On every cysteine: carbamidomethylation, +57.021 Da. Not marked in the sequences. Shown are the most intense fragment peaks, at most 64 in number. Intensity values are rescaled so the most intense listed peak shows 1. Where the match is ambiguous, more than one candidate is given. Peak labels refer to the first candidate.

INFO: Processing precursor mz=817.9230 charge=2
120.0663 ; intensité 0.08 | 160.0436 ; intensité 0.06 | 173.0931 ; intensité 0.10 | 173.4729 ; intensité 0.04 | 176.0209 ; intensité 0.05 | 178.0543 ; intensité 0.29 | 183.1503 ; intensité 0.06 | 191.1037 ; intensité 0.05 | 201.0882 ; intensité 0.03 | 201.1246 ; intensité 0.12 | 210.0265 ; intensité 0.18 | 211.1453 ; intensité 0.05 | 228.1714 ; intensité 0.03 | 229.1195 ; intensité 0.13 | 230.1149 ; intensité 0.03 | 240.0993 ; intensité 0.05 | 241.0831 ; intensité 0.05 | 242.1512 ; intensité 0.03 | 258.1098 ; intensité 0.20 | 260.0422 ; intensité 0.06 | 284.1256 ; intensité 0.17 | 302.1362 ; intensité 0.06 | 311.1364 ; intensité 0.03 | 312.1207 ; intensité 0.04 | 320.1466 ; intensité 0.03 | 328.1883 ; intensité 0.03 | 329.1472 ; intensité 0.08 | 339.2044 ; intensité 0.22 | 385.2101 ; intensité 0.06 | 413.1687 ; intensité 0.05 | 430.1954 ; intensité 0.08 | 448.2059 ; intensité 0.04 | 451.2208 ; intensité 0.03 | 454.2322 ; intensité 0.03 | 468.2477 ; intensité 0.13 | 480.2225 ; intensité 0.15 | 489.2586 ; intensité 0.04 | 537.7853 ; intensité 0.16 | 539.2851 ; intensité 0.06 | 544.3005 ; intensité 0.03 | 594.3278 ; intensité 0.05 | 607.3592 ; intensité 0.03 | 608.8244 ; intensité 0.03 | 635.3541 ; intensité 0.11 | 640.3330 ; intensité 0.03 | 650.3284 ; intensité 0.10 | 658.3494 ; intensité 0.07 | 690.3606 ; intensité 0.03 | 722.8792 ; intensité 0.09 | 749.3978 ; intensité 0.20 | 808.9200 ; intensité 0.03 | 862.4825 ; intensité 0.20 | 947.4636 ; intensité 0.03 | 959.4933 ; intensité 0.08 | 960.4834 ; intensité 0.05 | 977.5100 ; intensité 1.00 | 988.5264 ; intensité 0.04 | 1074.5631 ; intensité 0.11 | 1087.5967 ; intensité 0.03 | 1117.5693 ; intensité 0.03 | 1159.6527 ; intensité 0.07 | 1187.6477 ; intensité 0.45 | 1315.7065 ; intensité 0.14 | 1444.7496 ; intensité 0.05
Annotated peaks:
* 120.0663 = y1 +T
* 191.1037 = y2 +A
* 320.1466 = y3 +E
* 448.2059 = y4 +Q
* 658.3494 = y6 +PL
* 229.1195 = b2 +DI
* 328.1883 = b3 +V
* 385.2101 = b4 +G
* 635.3541 = b6 +IH
* 749.3978 = b7 +N
* 862.4825 = b8 +L
* 977.5100 = b9 +D
* 489.2586 = b9++
* 1074.5631 = b10 +P
* 537.7853 = b10++
* 1187.6477 = b11 +L
* 594.3278 = b11++
* 1315.7065 = b12 +Q
* 1444.7496 = b13 +E
* 722.8792 = b13++
* 173.0931 = y2-H2O
* 302.1362 = y3-H2O
* 430.1954 = y4-H2O
* 640.3330 = y6-H2O
* 959.4933 = b9-H2O
* 960.4834 = b9-NH3
* 201.1246 = a2
* 607.3592 = a6
* 1159.6527 = a11
* 808.9200 = precursor-H2O++
* 183.1503 = int. PL-CO
* 201.0882 = int. EA
* 211.1453 = int. PL
* 230.1149 = int. QE-CO
* 240.0993 = int. QE-H2O
* 242.1512 = int. LQ
* 258.1098 = int. QE
* 311.1364 = int. QEA-H2O
* 329.1472 = int. QEA
* 339.2044 = int. PLQ
* 454.2322 = int. DPLQ
* 468.2477 = int. PLQE
* 480.2225 = int. HNLD
* 539.2851 = int. PLQEA
Match: DIVGIHNLDPLQEAT 99%
Mods: none | Elemental formula: C71H115N19O25 | Precursor error: +0.2 ppm | Explained intensity: 78% | Observed mass: 1633.831 Da | Cleavage: one end was not made by the enzyme

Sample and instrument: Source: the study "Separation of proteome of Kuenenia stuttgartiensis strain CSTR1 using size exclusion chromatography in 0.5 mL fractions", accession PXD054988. Taxon: Candidatus Kuenenia stuttgartensis. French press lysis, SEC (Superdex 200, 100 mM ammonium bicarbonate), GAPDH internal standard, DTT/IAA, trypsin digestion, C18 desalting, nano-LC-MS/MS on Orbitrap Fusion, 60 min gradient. Sample conditions: run type: fraction series; strain: CSTR1; material: cell extract; extract: size exclusion fraction F18 (0.5 mL); fraction: F18. Protease: trypsin. MS2 spectra: HCD, acquired on Orbitrap Fusion.